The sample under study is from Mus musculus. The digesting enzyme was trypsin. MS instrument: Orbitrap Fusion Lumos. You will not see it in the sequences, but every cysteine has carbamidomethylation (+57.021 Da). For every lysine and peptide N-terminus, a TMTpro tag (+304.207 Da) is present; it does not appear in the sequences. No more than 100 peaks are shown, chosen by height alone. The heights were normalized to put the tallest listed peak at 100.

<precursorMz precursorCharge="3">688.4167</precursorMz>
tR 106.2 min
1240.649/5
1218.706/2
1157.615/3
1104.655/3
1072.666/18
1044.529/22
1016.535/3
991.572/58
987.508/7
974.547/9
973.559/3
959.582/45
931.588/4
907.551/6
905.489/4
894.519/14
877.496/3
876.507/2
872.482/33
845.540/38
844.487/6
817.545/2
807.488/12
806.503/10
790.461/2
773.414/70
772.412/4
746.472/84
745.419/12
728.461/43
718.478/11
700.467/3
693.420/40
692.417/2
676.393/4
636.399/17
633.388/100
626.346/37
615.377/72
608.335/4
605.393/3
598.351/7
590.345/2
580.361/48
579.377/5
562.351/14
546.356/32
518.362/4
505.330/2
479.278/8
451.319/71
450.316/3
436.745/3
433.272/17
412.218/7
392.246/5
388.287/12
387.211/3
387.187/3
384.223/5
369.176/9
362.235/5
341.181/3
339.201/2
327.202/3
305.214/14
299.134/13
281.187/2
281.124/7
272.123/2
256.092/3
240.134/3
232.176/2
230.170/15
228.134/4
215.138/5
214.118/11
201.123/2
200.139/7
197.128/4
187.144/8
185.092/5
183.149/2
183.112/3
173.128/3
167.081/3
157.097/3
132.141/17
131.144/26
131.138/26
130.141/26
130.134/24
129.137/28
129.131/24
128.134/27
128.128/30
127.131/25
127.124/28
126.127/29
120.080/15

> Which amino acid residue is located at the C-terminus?
K, that is, lysine.

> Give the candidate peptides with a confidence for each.
GALSIVNLPSNLEK (very high)

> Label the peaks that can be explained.
m/z 126.127: reporter ion
m/z 127.124: reporter ion
m/z 127.131: reporter ion
m/z 128.128: reporter ion
m/z 128.134: reporter ion
m/z 129.131: reporter ion
m/z 129.137: reporter ion
m/z 130.134: reporter ion
m/z 130.141: reporter ion
m/z 131.138: reporter ion
m/z 131.144: reporter ion
m/z 132.141: reporter ion
m/z 157.097: internal PS-CO
m/z 167.081: internal PS-H2O
m/z 173.128: internal LS-CO
m/z 183.112: internal LS-H2O
m/z 185.092: internal PS
m/z 200.139: internal NL-CO
m/z 201.123: internal LS
m/z 214.118: internal VN
m/z 228.134: internal NL
m/z 281.124: internal PSN-H2O
m/z 299.134: internal PSN
m/z 305.214: tag ion
m/z 327.202: internal IVN
m/z 362.235: b1
m/z 412.218: internal NLPS
m/z 433.272: b2
m/z 451.319: y1
m/z 518.362: a3
m/z 546.356: b3
m/z 562.351: y2-H2O
m/z 580.361: y2
m/z 605.393: a4
m/z 615.377: b4-H2O
m/z 633.388: b4
m/z 718.478: a5
m/z 728.461: b5-H2O
m/z 746.472: b5
m/z 790.461: y4-NH3
m/z 807.488: y4
m/z 817.545: a6
m/z 845.540: b6
m/z 876.507: y5-H2O
m/z 877.496: y5-NH3
m/z 894.519: y5
m/z 931.588: a7
m/z 959.582: b7
m/z 973.559: y6-H2O
m/z 974.547: y6-NH3
m/z 991.572: y6
m/z 1072.666: b8
m/z 1104.655: y7
m/z 1218.706: y8

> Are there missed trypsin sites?
Missed cleavages: none.